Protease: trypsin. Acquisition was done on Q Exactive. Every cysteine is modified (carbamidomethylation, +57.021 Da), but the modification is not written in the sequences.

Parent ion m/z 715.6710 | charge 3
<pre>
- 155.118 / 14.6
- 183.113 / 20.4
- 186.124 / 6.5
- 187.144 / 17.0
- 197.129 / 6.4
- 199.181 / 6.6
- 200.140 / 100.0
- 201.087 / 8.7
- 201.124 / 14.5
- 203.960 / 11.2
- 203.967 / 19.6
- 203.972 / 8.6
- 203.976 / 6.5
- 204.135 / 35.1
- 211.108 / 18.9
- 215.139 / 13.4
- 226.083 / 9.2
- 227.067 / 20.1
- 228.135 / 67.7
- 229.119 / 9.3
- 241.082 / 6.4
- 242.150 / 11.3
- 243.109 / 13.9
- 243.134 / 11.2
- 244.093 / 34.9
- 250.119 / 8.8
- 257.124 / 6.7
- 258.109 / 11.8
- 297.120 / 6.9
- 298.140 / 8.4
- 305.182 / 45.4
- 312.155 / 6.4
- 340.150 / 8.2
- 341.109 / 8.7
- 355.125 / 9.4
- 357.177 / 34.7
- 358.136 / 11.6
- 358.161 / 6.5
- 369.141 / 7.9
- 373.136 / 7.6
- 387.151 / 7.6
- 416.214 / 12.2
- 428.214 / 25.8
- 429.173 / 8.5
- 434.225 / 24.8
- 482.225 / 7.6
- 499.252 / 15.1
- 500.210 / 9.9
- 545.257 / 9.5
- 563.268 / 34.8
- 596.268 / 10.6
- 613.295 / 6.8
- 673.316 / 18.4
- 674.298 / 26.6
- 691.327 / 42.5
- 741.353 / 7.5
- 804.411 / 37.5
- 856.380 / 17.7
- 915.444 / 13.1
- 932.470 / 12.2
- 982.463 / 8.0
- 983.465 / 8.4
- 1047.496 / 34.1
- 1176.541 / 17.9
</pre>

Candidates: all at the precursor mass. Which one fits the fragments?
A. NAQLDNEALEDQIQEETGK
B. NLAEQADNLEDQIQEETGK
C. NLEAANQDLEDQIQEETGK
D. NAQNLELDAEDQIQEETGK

Best fit: C
The number of matched b and y ions is 10 for A, 12 for B, 16 for C and 9 for D.

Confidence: confident
Annotated peaks:
y2-H2O	186.124
a2	200.140
int EA	201.087
int DL-CO	201.124
y2	204.135
b2-NH3	211.108
int LE-CO	215.139
b2	228.135
int DL	229.119
int QI	242.150
int NQ	243.109
int LE	243.134
int QD	244.093
int AAN	257.124
int QE	258.109
y3	305.182
b3-NH3	340.150
int EDQ-H2O	355.125
b3	357.177
int NQD	358.136
int DLE	358.161
int QEE-H2O	369.141
int EDQ	373.136
int QEE	387.151
y4-H2O	416.214
b4	428.214
int ANQD	429.173
y4	434.225
b5-NH3	482.225
b5	499.252
y5-H2O	545.257
y5	563.268
b6-NH3	596.268
b6	613.295
y6-H2O	673.316
y6-NH3	674.298
y6	691.327
b7	741.353
y7	804.411
b8	856.380
y8-NH3	915.444
y8	932.470
y9	1047.496
y10	1176.541